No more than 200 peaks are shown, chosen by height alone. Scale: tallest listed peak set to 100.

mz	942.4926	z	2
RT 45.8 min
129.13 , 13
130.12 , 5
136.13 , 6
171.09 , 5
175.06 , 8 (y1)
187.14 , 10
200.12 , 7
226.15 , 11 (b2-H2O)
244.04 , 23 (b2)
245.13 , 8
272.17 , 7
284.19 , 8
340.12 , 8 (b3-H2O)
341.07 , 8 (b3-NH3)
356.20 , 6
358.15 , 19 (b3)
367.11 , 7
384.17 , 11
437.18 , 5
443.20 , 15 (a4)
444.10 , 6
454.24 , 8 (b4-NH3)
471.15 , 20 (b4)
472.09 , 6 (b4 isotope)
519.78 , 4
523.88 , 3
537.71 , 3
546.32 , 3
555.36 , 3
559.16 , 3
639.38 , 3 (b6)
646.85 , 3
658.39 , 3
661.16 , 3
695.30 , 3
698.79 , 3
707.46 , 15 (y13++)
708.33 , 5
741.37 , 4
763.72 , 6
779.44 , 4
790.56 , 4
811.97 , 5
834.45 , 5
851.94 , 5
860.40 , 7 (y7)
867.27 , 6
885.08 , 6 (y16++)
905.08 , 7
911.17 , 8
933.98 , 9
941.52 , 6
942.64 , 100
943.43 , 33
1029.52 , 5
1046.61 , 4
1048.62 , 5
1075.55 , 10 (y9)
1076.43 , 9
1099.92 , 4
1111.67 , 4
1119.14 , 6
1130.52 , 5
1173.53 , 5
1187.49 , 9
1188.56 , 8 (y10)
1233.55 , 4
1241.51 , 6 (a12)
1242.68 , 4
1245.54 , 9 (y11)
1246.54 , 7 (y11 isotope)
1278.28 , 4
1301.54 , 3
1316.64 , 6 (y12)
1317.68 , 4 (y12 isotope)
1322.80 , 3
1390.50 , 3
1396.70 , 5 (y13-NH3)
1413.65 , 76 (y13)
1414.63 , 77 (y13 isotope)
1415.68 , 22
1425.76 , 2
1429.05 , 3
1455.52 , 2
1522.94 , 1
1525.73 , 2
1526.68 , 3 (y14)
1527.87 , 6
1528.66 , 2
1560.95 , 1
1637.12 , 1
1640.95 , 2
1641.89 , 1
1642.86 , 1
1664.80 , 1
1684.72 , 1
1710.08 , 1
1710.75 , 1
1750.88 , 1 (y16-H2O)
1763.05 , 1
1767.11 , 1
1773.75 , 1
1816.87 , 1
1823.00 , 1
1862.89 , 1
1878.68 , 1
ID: DKNIPAGLQSMNQALQR (prob. 99%)
Chemical formula: C78H134N26O26S
Precursor mass error: +1.2 ppm
Bonds covered: 10 of 16
Protein match: Rab-like protein 6 (Rabl6, Q5U3K5)
Residues: 18-34
Taxon: Mus musculus

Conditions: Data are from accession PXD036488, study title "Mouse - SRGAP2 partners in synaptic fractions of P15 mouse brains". Species of origin: Mus musculus. Sample details: strain: Swiss; material: brain synaptic membrane fraction; time: postnatal day 15; extract: co-immunoprecipitation, on-bead tryptic digest. Proteolytic enzyme: trypsin. These are HCD spectra acquired on Orbitrap Fusion. Fragment masses are of low resolution, good to about 0.5 m/z.